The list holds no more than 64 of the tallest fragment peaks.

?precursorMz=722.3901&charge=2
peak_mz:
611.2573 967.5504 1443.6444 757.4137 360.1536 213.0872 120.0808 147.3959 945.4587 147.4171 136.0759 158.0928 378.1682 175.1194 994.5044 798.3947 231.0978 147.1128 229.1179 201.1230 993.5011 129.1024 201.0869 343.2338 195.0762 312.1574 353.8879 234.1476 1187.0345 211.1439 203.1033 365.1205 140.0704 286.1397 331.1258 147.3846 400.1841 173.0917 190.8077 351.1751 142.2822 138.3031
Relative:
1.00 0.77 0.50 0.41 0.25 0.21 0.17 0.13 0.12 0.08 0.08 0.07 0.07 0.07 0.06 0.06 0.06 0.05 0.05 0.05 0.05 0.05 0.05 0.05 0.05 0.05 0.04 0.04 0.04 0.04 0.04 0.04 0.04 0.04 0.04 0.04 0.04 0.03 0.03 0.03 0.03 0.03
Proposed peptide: ETFVPIPESTPVK
Probability: 99%
Close rivals: none
Modified residues: none | Calculated mass: 1442.7657 Da | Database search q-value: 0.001 | Protein: Uncharacterized protein LOC113509064 (LOC113509064, A0A7E5V880) | Location: 613-625 | Protein's organism: Trichoplusia ni | Measured neutral mass: 1442.766 Da | Order taken from the database: E1-T2, P5-I6, P7-T10, P11-V12
Ions assigned:
120.0808: imm(F)
129.1024: y1-H2O
147.1128: y1
203.1033: a2
211.1439: internal-PI
213.0872: b2-H2O
231.0978: b2
286.1397: internal-STP
343.2338: y3
360.1536: b3-H2O
378.1682: b3
757.4137: y7
967.5504: y9

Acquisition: Species in the dataset: Spodoptera frugiperda and Trichoplusia ni. Conditions of this sample: strain: High Five; material: cells; extract: tryptic peptides, high pH reversed-phase prefractionated; method: MaxQuant Andromeda peak list, HCD FTMS. The peptides result from digestion with trypsin. Note that fragments of known charge are reported as if singly charged.